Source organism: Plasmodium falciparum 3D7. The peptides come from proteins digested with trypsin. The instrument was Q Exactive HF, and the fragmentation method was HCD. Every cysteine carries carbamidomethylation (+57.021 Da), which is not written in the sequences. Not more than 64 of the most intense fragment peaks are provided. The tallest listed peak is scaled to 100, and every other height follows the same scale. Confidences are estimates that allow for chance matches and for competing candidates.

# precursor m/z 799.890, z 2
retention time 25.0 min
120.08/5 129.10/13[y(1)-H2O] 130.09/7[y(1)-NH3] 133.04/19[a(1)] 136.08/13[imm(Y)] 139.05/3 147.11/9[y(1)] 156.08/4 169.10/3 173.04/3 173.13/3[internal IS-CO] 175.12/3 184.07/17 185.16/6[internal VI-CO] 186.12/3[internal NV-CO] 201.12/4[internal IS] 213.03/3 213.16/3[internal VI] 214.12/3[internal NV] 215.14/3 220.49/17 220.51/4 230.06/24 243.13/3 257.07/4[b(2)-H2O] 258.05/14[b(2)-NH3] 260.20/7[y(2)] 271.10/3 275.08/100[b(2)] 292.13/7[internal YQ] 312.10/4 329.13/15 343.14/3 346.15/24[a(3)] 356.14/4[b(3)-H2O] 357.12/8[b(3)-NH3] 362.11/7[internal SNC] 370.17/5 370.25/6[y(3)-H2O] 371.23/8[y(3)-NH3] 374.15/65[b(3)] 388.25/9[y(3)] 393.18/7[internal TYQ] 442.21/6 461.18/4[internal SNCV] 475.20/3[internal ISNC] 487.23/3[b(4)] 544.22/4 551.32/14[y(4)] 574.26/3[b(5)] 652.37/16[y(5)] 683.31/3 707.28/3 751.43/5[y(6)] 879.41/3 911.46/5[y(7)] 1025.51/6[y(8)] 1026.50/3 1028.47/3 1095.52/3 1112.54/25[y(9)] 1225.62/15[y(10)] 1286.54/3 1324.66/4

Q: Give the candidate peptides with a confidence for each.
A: CNVISNCVTYQIK [99%]

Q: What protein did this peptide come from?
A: Proliferation-associated protein 2g4, putative (PF3D7_1428300, Q8ILI2), residues 176 to 188.

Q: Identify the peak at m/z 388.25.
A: For m/z 388.25, the assignment is y(3): the last 3 residues (QIK), charge 1+.